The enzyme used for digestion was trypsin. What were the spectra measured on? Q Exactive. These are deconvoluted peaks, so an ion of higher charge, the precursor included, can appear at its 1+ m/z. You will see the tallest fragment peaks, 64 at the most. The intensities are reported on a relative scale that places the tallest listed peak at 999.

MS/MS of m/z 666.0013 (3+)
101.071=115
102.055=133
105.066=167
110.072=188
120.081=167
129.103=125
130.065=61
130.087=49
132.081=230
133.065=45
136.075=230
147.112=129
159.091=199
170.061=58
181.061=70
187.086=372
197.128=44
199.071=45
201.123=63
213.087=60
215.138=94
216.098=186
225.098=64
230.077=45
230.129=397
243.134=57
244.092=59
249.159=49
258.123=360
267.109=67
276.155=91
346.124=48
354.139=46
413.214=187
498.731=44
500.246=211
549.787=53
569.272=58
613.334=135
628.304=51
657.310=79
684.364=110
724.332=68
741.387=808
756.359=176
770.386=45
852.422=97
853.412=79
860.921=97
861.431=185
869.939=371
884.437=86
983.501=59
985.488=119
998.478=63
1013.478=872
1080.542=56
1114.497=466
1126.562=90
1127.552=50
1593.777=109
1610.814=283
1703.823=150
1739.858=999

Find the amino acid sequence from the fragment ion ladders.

The uncharged mass of the precursor at m/z 666.0013 (3+) is 1994.982 Da.

The y series is read from the C-terminus and starts from water plus a proton (19.018):
y1 147.112: +128.094 = K
y2 276.155: +129.043 = E
y3 413.214: +137.059 = H
y4 500.246: +87.032 = S
y5 613.334: +113.088 = L/I
y6 684.364: +71.030 = A
y7 741.387: +57.023 = G
y(n) 1610.814: +869.427 = a gap, not read here
The gap from the last y ion to the whole peptide (MH+) is 385.18, which corresponds to a gap, not read here

The b ions, taken from the N-terminus, build up from a proton (1.007):
b2 258.123: +257.116 = a gap that could be A + W, or E + Q
b(n) 657.310: +399.187 = a gap, not read here
b(n) 770.386: +113.076 = L/I
b(n) 884.437: +114.051 = N
b(n) 1013.478: +129.041 = E
b(n) 1126.562: +113.084 = L/I

Between the cleavages of b 258.123 and y 1610.814, by the precursor mass: 128.06 = Q
Between the cleavages of b 657.310 and y 1610.814, by the precursor mass: 271.13 = a gap that could be D + R
Between the cleavages of b 1126.562 and y 741.387, by the precursor mass: 129.05 = E

From these steps alone: [gap 257.116]Q[gap 271.13]LNELEGALSHEK. Leu and Ile weigh the same, so both are written L.

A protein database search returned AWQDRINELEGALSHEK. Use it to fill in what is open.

AW weighs 257.116, for the gap of 257.116.
DR weighs 271.128, for the gap of 271.13.
The whole peptide comes to 1994.981 Da, against 1994.982 measured.

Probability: 99%
Peak assignments: 101.071: Imm-Q; 102.055: Imm-E; 110.072: Imm-H; 129.103: y1-H2O; 130.087: y1-NH3; 147.112: y1; 159.091: Imm-W; 201.123: LS internal; 215.138: EL-CO internal; 216.098: QD-CO internal; 225.098: SH internal; 230.129: a2; 243.134: EL internal; 244.092: QD internal; 258.123: b2; 267.109: HE internal; 276.155: y2; 354.139: SHE internal; 413.214: y3; 498.731: b8-NH3^2; 500.246: y4; 613.334: y5; 628.304: b10^2; 657.310: b5; 684.364: y6; 741.387: y7; 770.386: b6; 852.422: y8-H2O; 853.412: y8-NH3; 860.921: b15^2; 861.431: y15-NH3^2; 869.939: y15^2; 884.437: b7; 985.488: a8; 1013.478: b8; 1126.562: b9; 1593.777: y14-NH3; 1610.814: y14; 1703.823: b15-NH3